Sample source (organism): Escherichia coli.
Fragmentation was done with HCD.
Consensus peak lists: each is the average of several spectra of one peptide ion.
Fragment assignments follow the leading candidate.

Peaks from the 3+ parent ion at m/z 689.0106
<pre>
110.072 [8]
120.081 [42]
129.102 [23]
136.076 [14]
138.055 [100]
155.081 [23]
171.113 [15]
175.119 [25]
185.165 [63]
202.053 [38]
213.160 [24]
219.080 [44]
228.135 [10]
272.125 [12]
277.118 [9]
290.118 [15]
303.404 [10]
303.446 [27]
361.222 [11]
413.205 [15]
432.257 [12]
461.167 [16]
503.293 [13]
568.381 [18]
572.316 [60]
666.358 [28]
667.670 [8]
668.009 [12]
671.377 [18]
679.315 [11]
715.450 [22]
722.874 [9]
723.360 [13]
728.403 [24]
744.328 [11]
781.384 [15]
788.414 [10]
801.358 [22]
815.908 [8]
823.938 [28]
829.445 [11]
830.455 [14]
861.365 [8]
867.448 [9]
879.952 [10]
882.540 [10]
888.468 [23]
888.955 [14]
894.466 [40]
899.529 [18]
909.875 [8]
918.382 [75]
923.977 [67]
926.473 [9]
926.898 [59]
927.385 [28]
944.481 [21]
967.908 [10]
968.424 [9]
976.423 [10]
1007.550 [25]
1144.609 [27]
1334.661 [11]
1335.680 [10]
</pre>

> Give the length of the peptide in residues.
18 residues in total.

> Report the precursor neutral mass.
2064.010 Da [(m/z − 1.00728) × 3].

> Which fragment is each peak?
y1 +R = 175.119, y6 = 666.358, y7 +D = 781.384, y8 +L = 894.466, y9 +L = 1007.550, y10 +H = 1144.609, y13^2 +LQW(kyn) = 788.414, y14^2 +A = 823.938, y15^2 +E = 888.468, y16^2 +A = 923.977, b2 +AM(ox) = 219.080, b3 +A = 290.118, y12-H2O^2 = 722.874, y12-NH3^2 = 723.360, y15-NH3^2 = 879.952, b2-CH4SO = 155.081, b12-CH4SO = 1335.680, p-CH4SO^3 = 667.670, int AEA = 272.125, H immonium = 110.072, Y immonium = 136.076, p-CH4SO^3 13C = 668.009, y15^2 13C = 888.955

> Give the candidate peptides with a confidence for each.
AM(ox)AEALQW(kyn)HLLDSGAIYR
Posterior probability: 0.99

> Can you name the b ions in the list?
b2 and b3.

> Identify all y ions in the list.
y1, y6, y7, y8, y9, y10, y13, y14, y15 and y16.

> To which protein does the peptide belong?
Cytidylate kinase (cmk, P0A6I0), residues 24 to 41.